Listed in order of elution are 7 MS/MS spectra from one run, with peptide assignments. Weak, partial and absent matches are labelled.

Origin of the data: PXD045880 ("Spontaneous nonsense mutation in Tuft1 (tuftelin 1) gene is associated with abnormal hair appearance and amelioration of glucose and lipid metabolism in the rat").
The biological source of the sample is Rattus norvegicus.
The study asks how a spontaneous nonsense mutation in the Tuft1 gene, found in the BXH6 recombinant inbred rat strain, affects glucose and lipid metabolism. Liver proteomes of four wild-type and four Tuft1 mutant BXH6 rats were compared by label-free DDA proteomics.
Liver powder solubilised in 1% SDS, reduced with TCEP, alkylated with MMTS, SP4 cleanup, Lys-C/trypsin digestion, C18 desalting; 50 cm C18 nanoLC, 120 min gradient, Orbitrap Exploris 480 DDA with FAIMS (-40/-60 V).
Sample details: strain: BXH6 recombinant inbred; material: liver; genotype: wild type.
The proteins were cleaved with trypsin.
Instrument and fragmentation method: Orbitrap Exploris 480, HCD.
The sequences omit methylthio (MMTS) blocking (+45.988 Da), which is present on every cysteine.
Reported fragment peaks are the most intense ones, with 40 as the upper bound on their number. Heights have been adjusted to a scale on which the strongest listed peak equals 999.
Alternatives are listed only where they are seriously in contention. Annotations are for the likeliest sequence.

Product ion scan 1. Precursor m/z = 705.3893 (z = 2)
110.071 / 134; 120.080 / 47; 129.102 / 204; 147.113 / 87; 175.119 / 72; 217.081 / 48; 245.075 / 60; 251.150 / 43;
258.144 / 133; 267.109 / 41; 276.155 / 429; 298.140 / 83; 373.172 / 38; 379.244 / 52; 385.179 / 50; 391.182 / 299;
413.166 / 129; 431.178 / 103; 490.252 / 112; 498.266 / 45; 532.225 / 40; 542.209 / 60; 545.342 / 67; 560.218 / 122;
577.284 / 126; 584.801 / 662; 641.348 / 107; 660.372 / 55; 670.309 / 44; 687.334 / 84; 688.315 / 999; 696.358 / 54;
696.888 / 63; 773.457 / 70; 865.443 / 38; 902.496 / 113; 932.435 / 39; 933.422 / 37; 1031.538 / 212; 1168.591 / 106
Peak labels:
ion	m/z
y1	175.119
y5	545.342
y6	660.372
y7	773.457
y8	902.496
y9	1031.538
y10	1168.591
y10^2	584.801
y11^2	641.348
b3	379.244
b7	865.443
precursor-17^2	696.888
H immonium	110.071
Assignment: KIHEELDTVIGR (confident)
Molecular formula: C61H104N18O20; Calculated mass: 1408.7674 Da; Organism: Rattus norvegicus

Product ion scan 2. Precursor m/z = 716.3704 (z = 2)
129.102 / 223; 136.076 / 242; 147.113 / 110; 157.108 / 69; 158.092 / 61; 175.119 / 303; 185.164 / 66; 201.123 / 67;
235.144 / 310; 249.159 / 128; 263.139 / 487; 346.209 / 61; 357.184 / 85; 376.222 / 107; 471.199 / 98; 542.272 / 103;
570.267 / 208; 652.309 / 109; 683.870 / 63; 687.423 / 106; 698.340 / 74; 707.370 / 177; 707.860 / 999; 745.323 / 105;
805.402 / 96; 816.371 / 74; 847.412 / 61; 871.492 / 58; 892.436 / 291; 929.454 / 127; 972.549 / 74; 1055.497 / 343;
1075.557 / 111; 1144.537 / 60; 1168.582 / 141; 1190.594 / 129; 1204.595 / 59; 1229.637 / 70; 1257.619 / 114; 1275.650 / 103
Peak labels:
ion	m/z
y1	175.119
y6	687.423
y9	1075.557
y10	1204.595
y11	1275.650
b3	357.184
b6	745.323
b7	816.371
b8	929.454
b10	1144.537
b11	1257.619
y1-18	157.108
y1-17	158.092
b4-17	471.199
a11	1229.637
precursor-18^2	707.370
precursor-17^2	707.860
internal-SL	201.123
Assignment: RAEMQEAIQSLR (confident)
Molecular formula: C58H102N20O20S; Calculated mass: 1430.7300 Da; Organism: Rattus norvegicus

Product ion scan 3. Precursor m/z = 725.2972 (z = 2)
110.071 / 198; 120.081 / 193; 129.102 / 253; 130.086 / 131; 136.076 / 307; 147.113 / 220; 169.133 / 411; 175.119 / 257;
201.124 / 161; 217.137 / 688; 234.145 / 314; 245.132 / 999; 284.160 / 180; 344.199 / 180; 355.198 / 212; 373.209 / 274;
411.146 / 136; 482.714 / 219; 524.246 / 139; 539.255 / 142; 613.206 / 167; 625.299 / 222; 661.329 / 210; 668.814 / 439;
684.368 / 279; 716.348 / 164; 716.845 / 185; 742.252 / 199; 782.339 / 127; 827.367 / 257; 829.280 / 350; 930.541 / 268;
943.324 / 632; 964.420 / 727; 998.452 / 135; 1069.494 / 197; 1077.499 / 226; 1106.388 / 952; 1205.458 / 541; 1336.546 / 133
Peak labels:
ion	m/z
y1	175.119
y3	411.146
y5	613.206
y6	742.252
y7	829.280
y8	943.324
y9	1106.388
y10	1205.458
b2	245.132
b3	344.199
a2	217.137
Y immonium	136.076
Assignment: LMVYNSESDSCR (confident)
Molecular formula: C57H92N16O22S3; Calculated mass: 1448.5734 Da
Probable second peptide in the scan: ISTAIHDMEAFSK (2+), giving y1 147.113, b2 201.124, y2 234.145, b4 373.209, y8 964.420, b10 1069.494, y9 1077.499

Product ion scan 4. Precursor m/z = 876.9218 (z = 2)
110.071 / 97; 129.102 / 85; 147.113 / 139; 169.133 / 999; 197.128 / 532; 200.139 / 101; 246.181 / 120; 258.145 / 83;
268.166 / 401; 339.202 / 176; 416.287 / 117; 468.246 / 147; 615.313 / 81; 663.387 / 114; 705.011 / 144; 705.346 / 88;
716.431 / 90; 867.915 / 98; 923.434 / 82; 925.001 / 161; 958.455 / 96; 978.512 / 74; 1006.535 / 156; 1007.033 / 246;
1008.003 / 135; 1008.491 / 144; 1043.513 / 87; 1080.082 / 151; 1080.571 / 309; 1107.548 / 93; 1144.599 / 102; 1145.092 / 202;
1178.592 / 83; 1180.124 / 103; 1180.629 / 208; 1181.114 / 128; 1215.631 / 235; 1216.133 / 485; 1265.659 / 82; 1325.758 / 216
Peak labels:
ion	m/z
y1	147.113
y7	716.431
y9	978.512
y10	1107.548
y11	1178.592
y1-18	129.102
y2-17	258.145
a2	200.139
precursor-18^2	867.915
Assignment: QVAEM(+15.99)AECIGSALIQK (fairly confident)
Molecular formula: C72H125N19O25S3; Calculated mass: 1751.8256 Da; Organism: Rattus norvegicus

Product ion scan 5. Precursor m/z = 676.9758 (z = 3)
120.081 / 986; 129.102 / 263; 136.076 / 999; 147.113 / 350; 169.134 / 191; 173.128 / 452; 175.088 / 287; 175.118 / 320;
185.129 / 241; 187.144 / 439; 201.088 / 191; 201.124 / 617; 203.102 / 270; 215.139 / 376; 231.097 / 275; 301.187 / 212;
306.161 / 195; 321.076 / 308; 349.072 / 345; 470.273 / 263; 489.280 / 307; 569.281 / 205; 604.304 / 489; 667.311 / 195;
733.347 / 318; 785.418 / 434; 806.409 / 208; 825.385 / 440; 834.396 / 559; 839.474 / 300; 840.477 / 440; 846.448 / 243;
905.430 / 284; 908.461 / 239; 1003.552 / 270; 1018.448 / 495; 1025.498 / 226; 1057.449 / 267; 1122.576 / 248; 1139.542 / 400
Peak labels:
ion	m/z
y1	175.118
y5	489.280
y6	604.304
y7	733.347
y8	834.396
y9	905.430
b2	201.088
F immonium	120.081
Y immonium	136.076
Assignment: EALNVFGDDYATEDGTGVR (fairly confident)
Molecular formula: C86H129N23O34; Calculated mass: 2027.9072 Da; Organism: Rattus norvegicus

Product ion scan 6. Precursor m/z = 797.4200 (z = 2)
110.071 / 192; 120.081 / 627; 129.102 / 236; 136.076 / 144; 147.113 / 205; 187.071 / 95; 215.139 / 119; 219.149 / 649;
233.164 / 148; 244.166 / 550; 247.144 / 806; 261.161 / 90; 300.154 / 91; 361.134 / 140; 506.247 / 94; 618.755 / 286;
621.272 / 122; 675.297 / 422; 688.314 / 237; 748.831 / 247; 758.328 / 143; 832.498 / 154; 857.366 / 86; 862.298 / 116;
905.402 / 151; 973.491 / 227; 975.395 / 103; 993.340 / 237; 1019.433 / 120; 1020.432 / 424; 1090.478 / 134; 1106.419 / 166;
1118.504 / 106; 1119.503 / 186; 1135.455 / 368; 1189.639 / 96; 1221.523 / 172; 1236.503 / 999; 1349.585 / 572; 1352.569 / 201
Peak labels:
ion	m/z
y1	147.113
y8	832.498
y11	1189.639
y1-18	129.102
F immonium	120.081
Assignment: VSFADNQGLALTMVK (tentative)
Probable second peptide in the scan: VFITDDFHDMMPK (2+), giving y2 244.166, b2 247.144, y4 506.247, y5 621.272, y6 758.328, y7 905.402, y8 1020.432, b9 1090.478, y9 1135.455, b10 1221.523, y10 1236.503, y11 1349.585, b11 1352.569

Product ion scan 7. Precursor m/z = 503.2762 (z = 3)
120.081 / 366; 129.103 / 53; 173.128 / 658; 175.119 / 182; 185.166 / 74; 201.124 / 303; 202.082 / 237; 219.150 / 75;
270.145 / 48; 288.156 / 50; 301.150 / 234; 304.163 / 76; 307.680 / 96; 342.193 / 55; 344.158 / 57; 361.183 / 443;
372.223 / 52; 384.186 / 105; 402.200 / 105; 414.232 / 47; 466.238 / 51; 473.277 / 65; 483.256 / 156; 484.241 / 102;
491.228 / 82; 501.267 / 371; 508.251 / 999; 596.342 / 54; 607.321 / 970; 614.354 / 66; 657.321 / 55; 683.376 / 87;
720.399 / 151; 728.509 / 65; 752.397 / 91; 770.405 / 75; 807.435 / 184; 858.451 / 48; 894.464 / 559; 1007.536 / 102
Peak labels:
ion	m/z
y1	175.119
y2	304.163
y3	361.183
y4	508.251
y5	607.321
y6	720.399
y7	807.435
y8	894.464
b2	201.124
b3	288.156
b4	402.200
b5	501.267
b6	614.354
y3-17	344.158
y4-17	491.228
b3-18	270.145
b4-18	384.186
b5-18	483.256
b5-17	484.241
b6-18	596.342
b7-18	683.376
b8-18	770.405
a2	173.128
internal-SN	202.082
internal-VSN	301.150
internal-SNVI	414.232
F immonium	120.081
Assignment: TVSNVISSIVFGER (confident)
Molecular formula: C66H110N18O22; Calculated mass: 1506.8042 Da